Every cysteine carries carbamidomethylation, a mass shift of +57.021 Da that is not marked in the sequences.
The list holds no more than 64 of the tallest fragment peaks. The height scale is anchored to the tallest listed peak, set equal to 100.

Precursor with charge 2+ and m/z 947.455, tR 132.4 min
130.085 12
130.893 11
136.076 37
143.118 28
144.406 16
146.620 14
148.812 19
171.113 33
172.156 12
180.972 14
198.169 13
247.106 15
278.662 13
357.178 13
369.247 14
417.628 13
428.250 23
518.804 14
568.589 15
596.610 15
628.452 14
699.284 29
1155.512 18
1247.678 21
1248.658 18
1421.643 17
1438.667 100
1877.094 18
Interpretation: GIEGVPSVDDLISNYCR (0.90)
Modifications: only the fixed ones
Chemical formula: C80H128N22O29S
Monoisotopic mass: 1892.8938 Da
Cleavages seen: 5 of 16
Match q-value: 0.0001
Source protein: Acyl-CoA dehydrogenase family member 11 (ACAD11, A0A671WDM7)
Protein's organism: Sparus aurata
Observed mass: 1892.895 Da
Stretches of unproven order: G1-I2, E3-G4, P6-V8, D9-I12, S13-R17
Marked peaks:
- Imm-Y, 136.076
- a2, 143.118
- b2, 171.113
- b4, 357.178
- int. LISN, 428.250
- y5, 699.284
- y9, 1155.512
- y12-NH3, 1421.643
- y12, 1438.667

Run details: Species of origin: Sparus aurata. Conditions of this sample: material: liver; trial: net handling; time: 45 days. Proteins were digested with trypsin. Spectra were acquired on Q Exactive.